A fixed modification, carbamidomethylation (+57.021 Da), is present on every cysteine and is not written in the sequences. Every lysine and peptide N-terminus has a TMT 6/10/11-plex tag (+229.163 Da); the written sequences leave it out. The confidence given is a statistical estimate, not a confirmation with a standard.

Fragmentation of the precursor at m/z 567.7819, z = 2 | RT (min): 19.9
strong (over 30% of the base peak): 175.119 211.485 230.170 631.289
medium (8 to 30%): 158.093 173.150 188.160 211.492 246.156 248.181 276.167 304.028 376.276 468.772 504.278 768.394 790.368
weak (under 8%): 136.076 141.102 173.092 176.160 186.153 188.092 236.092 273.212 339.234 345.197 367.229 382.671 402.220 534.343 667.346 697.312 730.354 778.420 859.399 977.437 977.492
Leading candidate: N(deam)GGGDVETR
Probability correct: 99%
Also possible: none
Calculated monoisotopic mass: 1133.5516 Da
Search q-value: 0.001
From protein: Interferon-induced 35 kDa protein homolog (Ifi35, Q9D8C4)
Residues: 164-172
Precursor neutral mass: 1133.549 Da
Stretches of unproven order: G3-D5
Fragment ions: whole tag (230.17); b5+ (631.29); y1+ (175.12); y2+ (276.17); y4+ (504.28); y1-NH3+ (158.09); y8+ (790.37); b7+ (859.40); b1+ (345.20); b6+ (730.35); b2+ (402.22)

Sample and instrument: Sample: Mus musculus. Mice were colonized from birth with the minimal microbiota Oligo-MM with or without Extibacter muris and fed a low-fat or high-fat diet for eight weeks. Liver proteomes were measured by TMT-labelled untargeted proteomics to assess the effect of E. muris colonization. Experimental condition: material: liver. Digestion was done with trypsin. Source instrument: Q Exactive HF.